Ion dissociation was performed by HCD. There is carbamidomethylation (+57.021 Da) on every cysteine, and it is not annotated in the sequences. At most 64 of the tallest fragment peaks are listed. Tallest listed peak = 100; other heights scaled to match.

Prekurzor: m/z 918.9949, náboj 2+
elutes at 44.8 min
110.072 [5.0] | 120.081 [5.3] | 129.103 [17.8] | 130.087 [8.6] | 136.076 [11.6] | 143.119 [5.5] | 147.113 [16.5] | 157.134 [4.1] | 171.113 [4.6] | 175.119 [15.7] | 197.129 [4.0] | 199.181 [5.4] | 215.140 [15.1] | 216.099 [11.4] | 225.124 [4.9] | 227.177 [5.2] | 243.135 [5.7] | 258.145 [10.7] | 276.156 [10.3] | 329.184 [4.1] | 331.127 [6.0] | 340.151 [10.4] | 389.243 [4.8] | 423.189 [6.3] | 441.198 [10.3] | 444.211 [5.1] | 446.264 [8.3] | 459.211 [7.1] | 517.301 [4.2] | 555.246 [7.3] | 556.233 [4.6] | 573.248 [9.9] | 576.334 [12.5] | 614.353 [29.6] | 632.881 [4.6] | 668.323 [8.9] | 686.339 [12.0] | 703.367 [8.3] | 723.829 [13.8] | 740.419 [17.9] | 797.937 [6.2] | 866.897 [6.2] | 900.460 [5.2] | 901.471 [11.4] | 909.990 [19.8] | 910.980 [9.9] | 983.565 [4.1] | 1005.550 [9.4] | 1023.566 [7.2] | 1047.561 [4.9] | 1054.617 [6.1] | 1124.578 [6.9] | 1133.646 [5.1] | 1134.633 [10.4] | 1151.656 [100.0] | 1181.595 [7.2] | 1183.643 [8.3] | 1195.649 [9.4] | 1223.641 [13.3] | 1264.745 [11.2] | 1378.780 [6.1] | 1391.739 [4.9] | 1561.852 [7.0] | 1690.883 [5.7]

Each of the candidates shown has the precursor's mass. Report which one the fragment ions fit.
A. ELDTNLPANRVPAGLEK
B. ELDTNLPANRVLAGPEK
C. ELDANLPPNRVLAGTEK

A, ELDTNLPANRVPAGLEK. Matching the b and y ions to the spectrum gives 24 for A, 20 for B and 7 for C.

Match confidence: 99%
Assignments: 147.11 y1; 276.16 y2; 389.24 y3; 446.26 y4; 517.30 y5; 614.35 y6; 983.57 y9; 1054.62 y10; 1151.66 y11; 576.33 y11^2+; 1264.75 y12; 632.88 y12^2+; 1378.78 y13; 740.42 y14^2+; 797.94 y15^2+; 243.14 b2; 459.21 b4; 573.25 b5; 686.34 b6; 1124.58 b10; 1223.64 b11; 1391.74 b13; 1561.85 b15; 1690.88 b16; 129.10 y1-H2O; 130.09 y1-NH3; 258.15 y2-H2O; 1133.65 y11-H2O; 1134.63 y11-NH3; 225.12 b2-H2O; 340.15 b3-H2O; 441.20 b4-H2O; 555.25 b5-H2O; 556.23 b5-NH3; 668.32 b6-H2O; 215.14 a2; 1195.65 a11; 909.99 precursor-H2O^2+; 143.12 GL-CO internal; 171.11 GL internal; 197.13 VP internal; 216.10 TN internal; 329.18 TNL internal; 331.13 DTN internal; 444.21 LDTN internal